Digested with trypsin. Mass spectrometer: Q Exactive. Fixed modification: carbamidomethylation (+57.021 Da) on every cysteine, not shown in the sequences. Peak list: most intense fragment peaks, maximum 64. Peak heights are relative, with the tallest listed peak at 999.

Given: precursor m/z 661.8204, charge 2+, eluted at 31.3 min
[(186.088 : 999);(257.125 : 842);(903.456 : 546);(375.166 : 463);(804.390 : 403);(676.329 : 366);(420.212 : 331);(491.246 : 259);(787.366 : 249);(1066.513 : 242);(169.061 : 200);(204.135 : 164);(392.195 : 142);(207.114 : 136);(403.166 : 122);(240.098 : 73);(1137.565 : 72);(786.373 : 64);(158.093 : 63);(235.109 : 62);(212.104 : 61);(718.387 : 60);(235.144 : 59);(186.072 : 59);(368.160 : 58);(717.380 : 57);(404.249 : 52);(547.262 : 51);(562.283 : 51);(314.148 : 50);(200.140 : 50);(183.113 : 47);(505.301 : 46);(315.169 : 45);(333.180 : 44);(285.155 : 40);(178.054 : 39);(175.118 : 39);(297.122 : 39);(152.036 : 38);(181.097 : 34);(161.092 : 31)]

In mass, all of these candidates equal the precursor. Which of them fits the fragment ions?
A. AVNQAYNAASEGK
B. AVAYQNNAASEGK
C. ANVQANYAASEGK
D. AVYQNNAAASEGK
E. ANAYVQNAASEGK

The answer is E, ANAYVQNAASEGK. Matched b and y ions stand at 7 for A, 6 for B, 8 for C, 5 for D and 12 for E.

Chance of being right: 99%
Peak assignments: 158.093 a2, 169.061 b2-17, 186.088 b2, 204.135 y2, 207.114 int AY-28, 235.109 int AY, 240.098 b3-17, 257.125 b3, 314.148 int QNA, 315.169 y3-18, 333.180 y3, 403.166 b4-17, 420.212 y4, 491.246 y5, 562.283 y6, 676.329 y7, 786.373 y8-18, 787.366 y8-17, 804.390 y8, 903.456 y9, 1066.513 y10, 1137.565 y11